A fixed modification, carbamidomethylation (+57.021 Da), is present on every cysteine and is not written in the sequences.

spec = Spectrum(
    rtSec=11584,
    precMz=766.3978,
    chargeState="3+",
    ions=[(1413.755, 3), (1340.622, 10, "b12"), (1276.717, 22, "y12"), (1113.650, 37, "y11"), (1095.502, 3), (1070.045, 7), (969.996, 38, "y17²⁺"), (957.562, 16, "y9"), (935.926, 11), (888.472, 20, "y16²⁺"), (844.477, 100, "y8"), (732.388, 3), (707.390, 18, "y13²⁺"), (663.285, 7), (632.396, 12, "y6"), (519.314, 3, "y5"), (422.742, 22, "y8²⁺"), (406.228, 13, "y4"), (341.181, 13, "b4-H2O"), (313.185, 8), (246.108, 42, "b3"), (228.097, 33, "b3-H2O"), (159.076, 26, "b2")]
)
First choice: TGSLYAYQHYGVIPDILTSAK, probability 99%
Modifications: none | Mass error: -1.0 ppm | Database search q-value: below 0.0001 | From protein: Acetylornithine aminotransferase (argD, P59319) | Position in protein: 235-255 | Observed mass: 2296.172 Da

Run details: Organism(s): Pseudomonas putida KT2440. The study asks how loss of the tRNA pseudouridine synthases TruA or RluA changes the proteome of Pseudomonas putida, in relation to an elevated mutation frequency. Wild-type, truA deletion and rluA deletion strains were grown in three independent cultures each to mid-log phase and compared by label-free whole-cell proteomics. The sample: strain: PaW85 (KT2440 isogenic); material: whole cells; genotype: truA deletion; medium: M9 glucose + casamino acids; time: mid-log phase. The digest was prepared with trypsin. Mass spectrometer: LTQ Orbitrap XL.